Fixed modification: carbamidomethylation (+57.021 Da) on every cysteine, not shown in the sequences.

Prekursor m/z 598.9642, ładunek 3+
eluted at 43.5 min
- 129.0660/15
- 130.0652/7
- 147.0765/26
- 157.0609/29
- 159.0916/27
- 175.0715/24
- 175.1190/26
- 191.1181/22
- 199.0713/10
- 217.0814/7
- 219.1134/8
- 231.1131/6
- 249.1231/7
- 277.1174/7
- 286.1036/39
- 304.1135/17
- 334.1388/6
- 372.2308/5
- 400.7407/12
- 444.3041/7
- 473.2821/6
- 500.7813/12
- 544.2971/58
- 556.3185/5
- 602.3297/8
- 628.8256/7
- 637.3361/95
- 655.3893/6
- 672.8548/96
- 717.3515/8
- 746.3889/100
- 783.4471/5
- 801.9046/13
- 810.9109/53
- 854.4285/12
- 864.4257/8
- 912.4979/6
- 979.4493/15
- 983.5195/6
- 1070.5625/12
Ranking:
1. SSEFAWSAEQVELRR (99%)
Modifications: none | Precursor error: +0.6 ppm | Intensity explained: 90% | Observed mass: 1793.871 Da | Residues whose order the peaks leave open: A8-E9, Q10-E12, L13-R14
Ion assignments: 147.0765 a2 | 157.0609 b2-H2O | 159.0916 immonium W | 175.0715 b2 | 175.1190 y1 | 191.1181 internal-FA-CO | 199.0713 internal-SE-H2O | 217.0814 internal-SE | 219.1134 internal-FA | 249.1231 internal-EF-CO | 277.1174 internal-EF | 286.1036 b3-H2O | 304.1135 b3 | 400.7407 y6++ | 444.3041 y3 | 500.7813 y8++ | 544.2971 y9++ | 556.3185 y4-NH3 | 628.8256 y10-NH3++ | 637.3361 y10++ | 655.3893 y5-NH3 | 672.8548 y11++ | 746.3889 y12++ | 783.4471 y6-NH3 | 801.9046 y13-H2O++ | 810.9109 y13++ | 854.4285 y14++ | 912.4979 y7-NH3 | 983.5195 y8-NH3 | 1070.5625 y9-NH3

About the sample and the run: Sample organism: Frankia alni ACN14a. Experimental condition: strain: ACN14a. The protease here was trypsin. Acquisition was done on Q Exactive.